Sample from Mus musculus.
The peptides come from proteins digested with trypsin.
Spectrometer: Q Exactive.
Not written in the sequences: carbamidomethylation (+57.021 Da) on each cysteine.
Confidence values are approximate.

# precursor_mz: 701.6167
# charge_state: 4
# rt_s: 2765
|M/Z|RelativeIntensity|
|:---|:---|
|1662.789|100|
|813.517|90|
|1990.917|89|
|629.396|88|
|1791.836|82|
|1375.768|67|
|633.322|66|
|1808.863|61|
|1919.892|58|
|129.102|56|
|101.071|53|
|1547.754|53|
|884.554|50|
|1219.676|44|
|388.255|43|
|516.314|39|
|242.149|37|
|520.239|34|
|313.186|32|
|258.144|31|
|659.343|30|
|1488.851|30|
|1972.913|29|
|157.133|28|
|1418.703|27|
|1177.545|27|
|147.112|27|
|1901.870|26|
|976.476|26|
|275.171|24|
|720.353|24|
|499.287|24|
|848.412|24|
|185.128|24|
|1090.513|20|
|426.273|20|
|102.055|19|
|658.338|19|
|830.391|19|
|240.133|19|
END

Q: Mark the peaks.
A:
1662.789 b14+
813.517 y7+
1990.917 b17+
629.396 y5+
1791.836 b15+
633.322 b5+
1919.892 b16+
129.102 y1-H2O+
101.071 imm(Q)
1547.754 b13+
884.554 y8+
388.255 y3+
516.314 y4+
242.149 internal LQ
520.239 b4+
313.186 internal QAL
258.144 b2+
1972.913 b17-H2O+
157.133 internal AL-CO
1177.545 b10+
147.112 y1+
1901.870 b16-H2O+
976.476 b8+
275.171 y2+
720.353 b6+
499.287 y4-NH3+
848.412 b7+
185.128 internal AL
1090.513 b9+
426.273 internal LALQ
102.055 imm(E)
240.133 b2-H2O+

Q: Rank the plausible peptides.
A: KEFDISQQNSKIEDEQALALQLQK
Reliability: firm
Could also be: n/a

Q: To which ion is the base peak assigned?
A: Peak m/z 1662.789 -> b14+: the first 14 residues (KEFDISQQNSKIED), charge 1+.

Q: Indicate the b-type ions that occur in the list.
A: b2, b4, b5, b6, b7, b8, b9, b10, b13, b14, b15, b16 and b17.

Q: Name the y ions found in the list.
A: y1, y2, y3, y4, y5, y7 and y8.